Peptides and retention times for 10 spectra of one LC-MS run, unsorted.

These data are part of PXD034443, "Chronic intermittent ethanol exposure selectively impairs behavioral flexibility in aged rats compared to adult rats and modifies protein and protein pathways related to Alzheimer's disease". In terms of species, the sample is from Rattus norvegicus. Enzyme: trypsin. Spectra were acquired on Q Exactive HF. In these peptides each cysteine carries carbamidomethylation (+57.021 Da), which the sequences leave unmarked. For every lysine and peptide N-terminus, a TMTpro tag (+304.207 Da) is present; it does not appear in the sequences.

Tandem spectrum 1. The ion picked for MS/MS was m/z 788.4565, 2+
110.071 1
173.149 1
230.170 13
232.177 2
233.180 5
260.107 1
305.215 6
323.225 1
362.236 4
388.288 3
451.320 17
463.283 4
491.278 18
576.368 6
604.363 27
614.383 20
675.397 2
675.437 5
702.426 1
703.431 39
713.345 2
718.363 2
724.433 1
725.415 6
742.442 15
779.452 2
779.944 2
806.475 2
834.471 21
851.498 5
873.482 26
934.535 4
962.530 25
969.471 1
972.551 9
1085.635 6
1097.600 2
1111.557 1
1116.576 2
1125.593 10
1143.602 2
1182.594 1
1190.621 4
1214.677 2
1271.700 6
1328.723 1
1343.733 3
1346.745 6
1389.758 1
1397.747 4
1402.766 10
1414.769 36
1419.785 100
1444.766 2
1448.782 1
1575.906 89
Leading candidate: GELVMQYK (high)
Peak identities: 260.107 [int MQ] | 305.215 [intact tag] | 362.236 [b1] | 451.320 [y1] | 463.283 [a2] | 491.278 [b2] | 576.368 [a3] | 604.363 [b3] | 614.383 [y2] | 675.437 [a4] | 703.431 [b4] | 724.433 [y3-H2O] | 725.415 [y3-NH3] | 742.442 [y3] | 779.452 [parent-H2O^2+] | 779.944 [parent-NH3^2+] | 806.475 [a5] | 834.471 [b5] | 873.482 [y4] | 934.535 [a6] | 962.530 [b6] | 972.551 [y5] | 1085.635 [y6] | 1097.600 [a7] | 1125.593 [b7] | 1214.677 [y7] | 1575.906 [parent]
Retention time: 72.4 min

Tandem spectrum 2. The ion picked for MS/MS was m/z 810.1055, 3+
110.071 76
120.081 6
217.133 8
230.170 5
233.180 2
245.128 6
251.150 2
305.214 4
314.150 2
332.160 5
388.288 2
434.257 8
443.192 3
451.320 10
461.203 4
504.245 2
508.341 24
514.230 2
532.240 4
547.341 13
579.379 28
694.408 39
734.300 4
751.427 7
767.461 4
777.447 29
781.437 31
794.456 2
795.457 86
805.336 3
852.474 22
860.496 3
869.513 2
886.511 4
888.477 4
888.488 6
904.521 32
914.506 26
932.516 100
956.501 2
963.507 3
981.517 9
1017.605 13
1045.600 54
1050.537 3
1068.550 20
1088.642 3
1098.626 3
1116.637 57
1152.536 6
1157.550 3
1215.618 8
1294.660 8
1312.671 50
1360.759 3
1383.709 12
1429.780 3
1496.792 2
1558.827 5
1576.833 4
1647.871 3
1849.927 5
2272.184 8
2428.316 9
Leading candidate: EIFTHLAPFSEASDAGK (high)
Peak identities: 110.071 [immonium H] | 120.081 [immonium F] | 217.133 [int PF-CO] | 245.128 [int PF] | 251.150 [int HL] | 305.214 [intact tag] | 314.150 [int PFS-H2O] | 332.160 [int PFS] | 434.257 [b1] | 451.320 [y1] | 461.203 [int PFSE] | 508.341 [y2] | 532.240 [int PFSEA] | 547.341 [b2] | 579.379 [y3] | 694.408 [b3] | 767.461 [a4] | 777.447 [b4-H2O] | 781.437 [y5] | 795.457 [b4] | 852.474 [y6] | 904.521 [a5] | 914.506 [b5-H2O] | 932.516 [b5] | 963.507 [y7-H2O] | 981.517 [y7] | 1017.605 [a6] | 1045.600 [b6] | 1050.537 [y8-H2O] | 1068.550 [y8] | 1088.642 [a7] | 1098.626 [b7-H2O] | 1116.637 [b7] | 1215.618 [y9] | 1294.660 [y10-H2O] | 1312.671 [y10] | 1360.759 [b9] | 1383.709 [y11] | 1429.780 [b10-H2O] | 1496.792 [y12] | 1558.827 [b11-H2O] | 1576.833 [b11] | 1647.871 [b12] | 1849.927 [b14]
Retention time: 87.0 min

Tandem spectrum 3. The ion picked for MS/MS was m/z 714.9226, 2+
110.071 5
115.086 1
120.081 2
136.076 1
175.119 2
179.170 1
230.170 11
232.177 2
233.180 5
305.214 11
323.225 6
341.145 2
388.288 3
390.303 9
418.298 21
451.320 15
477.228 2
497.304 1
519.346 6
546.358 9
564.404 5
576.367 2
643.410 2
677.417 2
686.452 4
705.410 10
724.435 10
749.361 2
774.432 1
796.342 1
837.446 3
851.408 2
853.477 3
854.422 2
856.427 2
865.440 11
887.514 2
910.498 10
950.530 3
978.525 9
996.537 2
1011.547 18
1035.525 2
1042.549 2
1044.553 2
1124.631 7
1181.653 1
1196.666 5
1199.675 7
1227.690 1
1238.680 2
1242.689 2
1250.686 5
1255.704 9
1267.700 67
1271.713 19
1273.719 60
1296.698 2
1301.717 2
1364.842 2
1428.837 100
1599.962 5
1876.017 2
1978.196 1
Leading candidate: LTGECLK (high)
Peak identities: 305.214 [intact tag] | 390.303 [a1] | 418.298 [b1] | 451.320 [y1] | 519.346 [b2] | 564.404 [y2] | 576.367 [b3] | 677.417 [a4] | 705.410 [b4] | 724.435 [y3] | 837.446 [a5] | 853.477 [y4] | 865.440 [b5] | 910.498 [y5] | 950.530 [a6] | 978.525 [b6] | 1011.547 [y6] | 1428.837 [parent]
Retention time: 62.6 min

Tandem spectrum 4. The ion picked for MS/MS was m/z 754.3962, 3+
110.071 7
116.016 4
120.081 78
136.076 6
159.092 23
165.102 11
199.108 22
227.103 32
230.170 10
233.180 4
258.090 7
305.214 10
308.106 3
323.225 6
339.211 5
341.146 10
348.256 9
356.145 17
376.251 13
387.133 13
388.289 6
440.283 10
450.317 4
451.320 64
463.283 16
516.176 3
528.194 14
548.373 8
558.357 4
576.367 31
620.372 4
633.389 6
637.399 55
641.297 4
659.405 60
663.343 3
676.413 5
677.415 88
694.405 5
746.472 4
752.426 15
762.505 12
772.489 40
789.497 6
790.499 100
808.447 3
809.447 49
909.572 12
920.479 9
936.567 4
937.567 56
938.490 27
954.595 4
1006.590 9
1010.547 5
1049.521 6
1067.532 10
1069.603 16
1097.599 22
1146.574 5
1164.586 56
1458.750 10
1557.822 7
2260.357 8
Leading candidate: ASLTLFCPEEGDWK (high)
Peak identities: 120.081 [immonium F] | 159.092 [immonium W] | 199.108 [int PE-CO] | 227.103 [int PE] | 258.090 [int CP] | 305.214 [intact tag] | 308.106 [int FC] | 348.256 [a1] | 356.145 [int PEE] | 376.251 [b1] | 387.133 [int CPE] | 451.320 [y1] | 463.283 [b2] | 516.176 [int CPEE] | 528.194 [int PEEGD] | 548.373 [a3] | 558.357 [b3-H2O] | 576.367 [b3] | 620.372 [y2-NH3] | 637.399 [y2] | 659.405 [b4-H2O] | 677.415 [b4] | 752.426 [y3] | 762.505 [a5] | 772.489 [b5-H2O] | 790.499 [b5] | 809.447 [y4] | 909.572 [a6] | 920.479 [y5-H2O] | 937.567 [b6] | 938.490 [y5] | 1049.521 [y6-H2O] | 1067.532 [y6] | 1069.603 [a7] | 1097.599 [b7] | 1146.574 [y7-H2O] | 1164.586 [y7]
Retention time: 97.5 min

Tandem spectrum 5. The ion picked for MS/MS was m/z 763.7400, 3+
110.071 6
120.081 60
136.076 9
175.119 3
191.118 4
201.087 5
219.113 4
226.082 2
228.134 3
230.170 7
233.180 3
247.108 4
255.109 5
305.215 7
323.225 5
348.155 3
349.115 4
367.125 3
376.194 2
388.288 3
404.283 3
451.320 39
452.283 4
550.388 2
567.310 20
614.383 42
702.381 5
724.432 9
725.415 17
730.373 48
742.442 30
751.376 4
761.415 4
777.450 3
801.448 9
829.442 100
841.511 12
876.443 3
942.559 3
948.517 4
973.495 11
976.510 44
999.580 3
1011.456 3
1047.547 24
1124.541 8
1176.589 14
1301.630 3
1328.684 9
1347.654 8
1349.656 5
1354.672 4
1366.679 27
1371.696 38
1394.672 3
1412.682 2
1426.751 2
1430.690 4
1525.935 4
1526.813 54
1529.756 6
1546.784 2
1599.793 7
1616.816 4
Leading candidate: FDYVFAENGTVQYK (high)
Peak identities: 120.081 [immonium F] | 136.076 [immonium Y] | 191.118 [int FA-CO] | 201.087 [int AE] | 219.113 [int FA] | 228.134 [int VQ] | 305.215 [intact tag] | 348.155 [int FAE] | 451.320 [y1] | 452.283 [b1] | 567.310 [b2] | 614.383 [y2] | 702.381 [a3] | 724.432 [y3-H2O] | 725.415 [y3-NH3] | 730.373 [b3] | 742.442 [y3] | 801.448 [a4] | 829.442 [b4] | 841.511 [y4] | 942.559 [y5] | 948.517 [a5] | 976.510 [b5] | 999.580 [y6] | 1047.547 [b6] | 1176.589 [b7] | 1347.654 [b9] | 1430.690 [b10-H2O] | 1529.756 [b11-H2O]
Probably mixed in: VLMEFVENSR (2+), giving 175.119 [y1] | 376.194 [y3] | 751.376 [y6] | 777.450 [b4] | 1011.456 [y8] | 1124.541 [y9]
Retention time: 93.2 min

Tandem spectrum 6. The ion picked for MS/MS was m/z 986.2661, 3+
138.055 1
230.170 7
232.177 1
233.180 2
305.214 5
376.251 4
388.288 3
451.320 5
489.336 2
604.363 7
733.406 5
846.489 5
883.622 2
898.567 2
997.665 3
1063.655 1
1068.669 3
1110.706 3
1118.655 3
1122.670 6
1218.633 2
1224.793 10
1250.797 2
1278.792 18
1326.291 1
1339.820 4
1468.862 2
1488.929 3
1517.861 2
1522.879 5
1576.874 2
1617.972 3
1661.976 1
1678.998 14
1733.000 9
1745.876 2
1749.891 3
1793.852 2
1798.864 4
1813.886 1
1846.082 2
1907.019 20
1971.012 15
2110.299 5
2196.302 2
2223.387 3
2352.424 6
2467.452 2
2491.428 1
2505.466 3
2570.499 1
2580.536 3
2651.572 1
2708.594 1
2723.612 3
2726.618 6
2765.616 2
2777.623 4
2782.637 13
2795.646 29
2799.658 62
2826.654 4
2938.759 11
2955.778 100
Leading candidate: ALDEIKPLEDLNNKK (high)
Peak identities: 305.214 [intact tag] | 376.251 [b1] | 451.320 [y1] | 489.336 [b2] | 604.363 [b3] | 733.406 [b4] | 846.489 [b5] | 883.622 [y2] | 997.665 [y3] | 1224.793 [y5] | 1250.797 [a6] | 1278.792 [b6] | 1339.820 [y6] | 1468.862 [y7] | 1488.929 [b8] | 1617.972 [b9] | 1661.976 [y9-NH3] | 1678.998 [y9] | 1733.000 [b10] | 1846.082 [b11]
Retention time: 79.8 min

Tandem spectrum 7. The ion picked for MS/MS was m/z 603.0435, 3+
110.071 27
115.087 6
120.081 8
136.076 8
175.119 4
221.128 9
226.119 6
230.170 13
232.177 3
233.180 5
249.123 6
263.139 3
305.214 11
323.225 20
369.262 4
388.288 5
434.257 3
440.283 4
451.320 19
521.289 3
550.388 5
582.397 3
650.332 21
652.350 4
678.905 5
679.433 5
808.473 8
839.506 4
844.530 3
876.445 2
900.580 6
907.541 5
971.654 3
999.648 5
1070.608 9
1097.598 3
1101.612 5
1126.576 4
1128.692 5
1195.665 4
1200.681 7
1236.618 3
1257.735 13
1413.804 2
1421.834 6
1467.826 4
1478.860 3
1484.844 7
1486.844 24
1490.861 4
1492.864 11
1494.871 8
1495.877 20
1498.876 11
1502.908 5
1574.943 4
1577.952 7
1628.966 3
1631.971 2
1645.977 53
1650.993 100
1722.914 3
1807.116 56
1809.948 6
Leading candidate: KYVEEVK (high)
Peak identities: 136.076 [immonium Y] | 305.214 [intact tag] | 369.262 [b1^2+] | 451.320 [y1] | 550.388 [y2] | 678.905 [b6^2+] | 679.433 [y3] | 808.473 [y4] | 900.580 [b2] | 907.541 [y5] | 971.654 [a3] | 999.648 [b3] | 1070.608 [y6] | 1128.692 [b4] | 1257.735 [b5] | 1807.116 [parent]
Retention time: 53.0 min

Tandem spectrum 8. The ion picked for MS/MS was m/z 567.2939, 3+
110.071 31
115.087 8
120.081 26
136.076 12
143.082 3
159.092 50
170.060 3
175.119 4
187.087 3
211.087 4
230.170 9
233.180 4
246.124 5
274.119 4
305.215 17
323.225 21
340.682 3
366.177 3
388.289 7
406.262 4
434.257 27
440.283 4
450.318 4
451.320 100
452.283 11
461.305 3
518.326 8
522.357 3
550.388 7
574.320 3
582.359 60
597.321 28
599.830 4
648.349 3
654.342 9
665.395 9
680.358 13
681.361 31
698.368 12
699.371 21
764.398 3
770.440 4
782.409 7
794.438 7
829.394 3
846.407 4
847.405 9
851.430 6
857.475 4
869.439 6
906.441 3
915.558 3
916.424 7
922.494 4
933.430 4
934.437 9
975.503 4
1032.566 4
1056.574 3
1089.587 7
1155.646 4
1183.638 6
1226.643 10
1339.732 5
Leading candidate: EYTM(+15.99)SWMK (high)
Peak identities: 136.076 [immonium Y] | 159.092 [immonium W] | 246.124 [int SW-CO] | 274.119 [int SW] | 305.215 [intact tag] | 406.262 [a1] | 434.257 [b1] | 451.320 [y1] | 582.359 [y2] | 597.321 [b2] | 680.358 [b3-H2O] | 698.368 [b3]
Retention time: 70.7 min

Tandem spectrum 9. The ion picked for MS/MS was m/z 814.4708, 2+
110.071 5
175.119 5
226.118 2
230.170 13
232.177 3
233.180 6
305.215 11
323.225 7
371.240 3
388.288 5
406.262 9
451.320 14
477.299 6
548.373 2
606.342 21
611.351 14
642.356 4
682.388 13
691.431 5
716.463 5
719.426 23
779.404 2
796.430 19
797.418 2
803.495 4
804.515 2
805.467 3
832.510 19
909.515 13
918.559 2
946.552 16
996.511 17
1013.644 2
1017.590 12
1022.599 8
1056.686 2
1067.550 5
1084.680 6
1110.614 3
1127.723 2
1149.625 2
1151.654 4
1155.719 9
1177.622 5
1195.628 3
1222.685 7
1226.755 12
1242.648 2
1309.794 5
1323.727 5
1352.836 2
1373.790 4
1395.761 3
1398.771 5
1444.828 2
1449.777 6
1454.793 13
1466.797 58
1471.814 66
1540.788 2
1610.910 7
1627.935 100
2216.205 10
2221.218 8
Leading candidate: TAELLNACK (high)
Peak identities: 305.215 [intact tag] | 406.262 [b1] | 451.320 [y1] | 477.299 [b2] | 606.342 [b3] | 611.351 [y2] | 682.388 [y3] | 691.431 [a4] | 719.426 [b4] | 779.404 [y4-NH3] | 796.430 [y4] | 804.515 [a5] | 805.467 [parent-H2O^2+] | 832.510 [b5] | 909.515 [y5] | 918.559 [a6] | 946.552 [b6] | 1017.590 [b7] | 1022.599 [y6] | 1149.625 [a8] | 1177.622 [b8] | 1222.685 [y8] | 1627.935 [parent]
Retention time: 67.4 min

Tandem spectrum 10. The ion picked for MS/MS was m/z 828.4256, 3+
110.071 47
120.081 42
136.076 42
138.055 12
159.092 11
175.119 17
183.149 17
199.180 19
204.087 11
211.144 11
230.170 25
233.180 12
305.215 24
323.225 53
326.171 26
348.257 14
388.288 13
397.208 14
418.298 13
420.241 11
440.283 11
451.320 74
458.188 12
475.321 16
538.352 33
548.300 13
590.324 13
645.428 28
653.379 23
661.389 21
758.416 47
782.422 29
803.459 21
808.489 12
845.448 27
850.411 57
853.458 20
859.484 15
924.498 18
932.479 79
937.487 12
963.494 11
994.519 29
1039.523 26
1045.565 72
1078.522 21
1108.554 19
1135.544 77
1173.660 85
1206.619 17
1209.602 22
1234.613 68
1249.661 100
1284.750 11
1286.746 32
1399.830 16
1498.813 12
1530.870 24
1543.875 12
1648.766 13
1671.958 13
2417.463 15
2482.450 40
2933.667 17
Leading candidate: SLDDDLDGVPLDAAEDSK (high)
Peak identities: 305.215 [intact tag] | 326.171 [int PLD] | 397.208 [int PLDA] | 451.320 [y1] | 538.352 [y2] | 653.379 [y3] | 782.422 [y4] | 850.411 [b5] | 853.458 [y5] | 924.498 [y6] | 963.494 [b6] | 1039.523 [y7] | 1078.522 [b7] | 1135.544 [b8] | 1206.619 [a9] | 1234.613 [b9] | 1249.661 [y9]
Retention time: 91.0 min